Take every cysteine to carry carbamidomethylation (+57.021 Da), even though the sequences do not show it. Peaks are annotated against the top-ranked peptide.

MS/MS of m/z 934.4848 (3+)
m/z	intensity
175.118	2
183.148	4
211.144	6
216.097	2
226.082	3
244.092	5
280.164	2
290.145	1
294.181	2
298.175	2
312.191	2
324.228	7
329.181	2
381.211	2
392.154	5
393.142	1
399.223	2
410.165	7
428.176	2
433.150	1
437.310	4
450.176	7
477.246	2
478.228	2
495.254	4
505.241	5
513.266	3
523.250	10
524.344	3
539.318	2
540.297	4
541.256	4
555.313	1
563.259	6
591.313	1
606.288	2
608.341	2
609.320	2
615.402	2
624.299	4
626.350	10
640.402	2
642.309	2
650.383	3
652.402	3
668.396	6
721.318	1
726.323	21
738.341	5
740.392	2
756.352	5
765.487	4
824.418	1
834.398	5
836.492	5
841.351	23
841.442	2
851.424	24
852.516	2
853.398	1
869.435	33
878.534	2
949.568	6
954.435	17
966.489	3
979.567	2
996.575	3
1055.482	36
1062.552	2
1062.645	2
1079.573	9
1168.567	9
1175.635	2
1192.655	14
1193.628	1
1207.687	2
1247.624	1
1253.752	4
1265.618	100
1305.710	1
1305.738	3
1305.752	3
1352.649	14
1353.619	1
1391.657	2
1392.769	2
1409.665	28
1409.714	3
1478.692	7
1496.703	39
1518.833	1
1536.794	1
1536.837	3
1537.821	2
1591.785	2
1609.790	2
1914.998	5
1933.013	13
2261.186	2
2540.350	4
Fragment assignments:
y1 +R: 175.118
y2 +D: 290.145
y3 +C: 450.176
y4 +L: 563.259
y5 +Y: 726.323
y6 +D: 841.351
y7 +L: 954.435
y8 +T: 1055.482
y9 +I: 1168.567
y10 +P: 1265.618
y11 +S: 1352.649
y12 +G: 1409.665
y13 +S: 1496.703
y14 +L: 1609.790
y17 +PIL: 1933.013
y20 +TNI: 2261.186
b2 +EN: 244.092
b4 +PS: 428.176
b5 +I: 541.256
b6 +T: 642.309
b7 +N: 756.352
b8 +I: 869.435
b9 +P: 966.489
b10 +I: 1079.573
b11 +L: 1192.655
b12 +L: 1305.738
b13 +S: 1392.769
b15 +GS: 1536.837
y3-NH3: 433.150
y12-H2O: 1391.657
y13-H2O: 1478.692
y14-H2O: 1591.785
y17-H2O: 1914.998
y23-H2O: 2540.350
b2-H2O: 226.082
b4-H2O: 410.165
b5-H2O: 523.250
b6-H2O: 624.299
b7-H2O: 738.341
b8-H2O: 851.424
b10-NH3: 1062.552
b11-NH3: 1175.635
a2: 216.097
a5: 513.266
a8: 841.442
int IP-CO: 183.148
int IP: 211.144
int PSI-H2O: 280.164
int PIT-H2O: 294.181
int PSI: 298.175
int PIT: 312.191
int IPI: 324.228
int ITN: 329.181
int PSIT: 399.223
int IPIL: 437.310
int PILLS: 524.344
int PSITNI: 626.350
Matches:
1) ENPSITNIPILLSGSPITLDYLCDR (prob. 99%)
Formula: C123H201N31O41S; Calculated mass: 2800.4317 Da; Cleavages seen: 22 of 24; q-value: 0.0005; Stretches of unproven order: E1-N2, P3-S4

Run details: Protease for the digest: trypsin. Mass spectrometer used: TripleTOF 5600.